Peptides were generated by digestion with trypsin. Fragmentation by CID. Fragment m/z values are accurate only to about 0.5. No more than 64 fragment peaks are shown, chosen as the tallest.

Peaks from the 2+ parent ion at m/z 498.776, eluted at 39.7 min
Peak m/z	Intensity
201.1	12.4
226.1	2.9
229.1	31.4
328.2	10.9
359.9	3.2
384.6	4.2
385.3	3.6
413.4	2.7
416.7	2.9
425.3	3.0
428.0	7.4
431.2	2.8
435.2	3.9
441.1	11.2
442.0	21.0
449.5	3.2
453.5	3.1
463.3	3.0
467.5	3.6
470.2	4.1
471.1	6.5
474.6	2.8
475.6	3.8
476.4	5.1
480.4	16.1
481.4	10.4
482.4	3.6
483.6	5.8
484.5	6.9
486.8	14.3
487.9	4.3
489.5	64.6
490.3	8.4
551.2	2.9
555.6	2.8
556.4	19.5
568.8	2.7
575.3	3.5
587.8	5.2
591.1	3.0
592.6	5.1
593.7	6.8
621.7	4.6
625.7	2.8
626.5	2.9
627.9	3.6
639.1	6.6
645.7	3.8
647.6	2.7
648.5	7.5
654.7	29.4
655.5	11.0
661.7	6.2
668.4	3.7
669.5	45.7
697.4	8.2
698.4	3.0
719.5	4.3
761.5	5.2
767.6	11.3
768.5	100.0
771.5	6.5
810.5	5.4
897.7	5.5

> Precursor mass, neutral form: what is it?
(m/z − 1.00728) × 2 = 995.537 Da.

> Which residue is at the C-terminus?
Lysine, symbol K.

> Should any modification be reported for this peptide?
Yes. To be listed: a heavy SILAC label on K9.

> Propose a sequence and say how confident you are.
- VEVINTDAK(+8) (99%)

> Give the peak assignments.
226.1 y2+, 556.4 y5+, 669.5 y6+, 768.5 y7+, 897.7 y8+, 229.1 b2+, 328.2 b3+, 771.5 b7+, 425.3 y4-NH3+, 201.1 a2+, 489.5 precursor-H2O++